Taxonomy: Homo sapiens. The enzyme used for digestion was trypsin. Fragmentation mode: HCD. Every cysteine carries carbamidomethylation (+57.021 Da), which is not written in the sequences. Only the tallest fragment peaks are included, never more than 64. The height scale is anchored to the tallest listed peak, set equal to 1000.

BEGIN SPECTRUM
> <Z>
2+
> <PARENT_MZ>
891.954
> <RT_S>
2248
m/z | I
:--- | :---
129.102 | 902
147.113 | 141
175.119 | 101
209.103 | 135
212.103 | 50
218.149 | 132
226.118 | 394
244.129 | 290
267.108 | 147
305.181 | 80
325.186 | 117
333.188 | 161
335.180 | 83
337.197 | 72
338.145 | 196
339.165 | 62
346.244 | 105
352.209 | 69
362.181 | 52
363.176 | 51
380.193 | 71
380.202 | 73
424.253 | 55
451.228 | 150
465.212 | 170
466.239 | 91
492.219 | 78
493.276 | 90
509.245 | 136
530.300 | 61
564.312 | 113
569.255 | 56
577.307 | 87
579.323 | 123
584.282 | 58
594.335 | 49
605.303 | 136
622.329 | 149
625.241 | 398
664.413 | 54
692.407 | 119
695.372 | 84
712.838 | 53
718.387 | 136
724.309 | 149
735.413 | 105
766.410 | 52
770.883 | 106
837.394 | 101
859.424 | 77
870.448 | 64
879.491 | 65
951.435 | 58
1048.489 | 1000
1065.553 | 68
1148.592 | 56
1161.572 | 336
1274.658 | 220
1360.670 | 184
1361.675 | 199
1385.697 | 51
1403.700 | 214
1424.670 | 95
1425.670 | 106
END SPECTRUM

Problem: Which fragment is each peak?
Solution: y1-18 (129.102) | y1 (147.113) | int AH (209.103) | int PN (212.103) | y2 (218.149) | b2-17 (226.118) | int HE (267.108) | y3 (305.181) | int LPN (325.186) | int AHE (338.145) | a3 (352.209) | int HEI-18 (362.181) | b3-17 (363.176) | int HEI (380.193) | b3 (380.202) | int PNLV (424.253) | int AHEI (451.228) | y4 (465.212) | b4-17 (492.219) | int HEIL (493.276) | b4 (509.245) | b9^2+ (530.300) | int PNLVC (584.282) | a5 (594.335) | b5-17 (605.303) | b5 (622.329) | y5 (625.241) | b6-17 (718.387) | y6 (724.309) | b6 (735.413) | y13^2+ (770.883) | y7 (837.394) | y8 (951.435) | y9 (1048.489) | y10 (1161.572) | y11 (1274.658) | y12-18 (1385.697) | y12 (1403.700)

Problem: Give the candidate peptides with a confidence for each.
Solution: {"[+43.0058]-KAHEILPNLVCCSAK": 0.99}